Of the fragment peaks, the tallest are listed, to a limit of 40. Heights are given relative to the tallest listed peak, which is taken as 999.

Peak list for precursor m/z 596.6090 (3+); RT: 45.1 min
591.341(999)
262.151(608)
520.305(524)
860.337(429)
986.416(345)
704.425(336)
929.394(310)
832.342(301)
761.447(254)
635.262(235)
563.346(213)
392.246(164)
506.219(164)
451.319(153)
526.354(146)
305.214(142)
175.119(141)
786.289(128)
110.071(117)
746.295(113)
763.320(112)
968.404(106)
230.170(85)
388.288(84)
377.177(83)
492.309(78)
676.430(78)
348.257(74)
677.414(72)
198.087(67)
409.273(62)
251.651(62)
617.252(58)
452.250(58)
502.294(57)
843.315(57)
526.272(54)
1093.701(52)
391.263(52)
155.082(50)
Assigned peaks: GP internal (155.082), y1 (175.119), y2 (262.151), tag ion (305.214), y3 (377.177), b1 (392.246), a2 (492.309), b2-H2O (502.294), y4 (506.219), b2 (520.305), a3 (563.346), b3 (591.341), y5-H2O (617.252), y5 (635.262), a4 (676.430), b4 (704.425), y6-NH3 (746.295), b5 (761.447), y6 (763.320), y7-H3PO4 (832.342), y8-H3PO4 (929.394), y9-H3PO4 (986.416)
Sequences that fit:
1) (tmtpro)-SQALGPS(ph)QEEDSR (99%)
Mass error: -0.4 ppm; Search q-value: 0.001; From protein: RCG45278, isoform CRA_a (Jcad, A6K9F8); Measured neutral mass: 1786.805 Da; Order not shown by the fragments: P6-S7

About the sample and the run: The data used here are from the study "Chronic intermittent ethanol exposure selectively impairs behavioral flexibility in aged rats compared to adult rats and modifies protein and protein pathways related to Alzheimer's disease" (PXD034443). Source organism: Rattus norvegicus. The proteins underwent trypsin digestion. The data come from Q Exactive HF.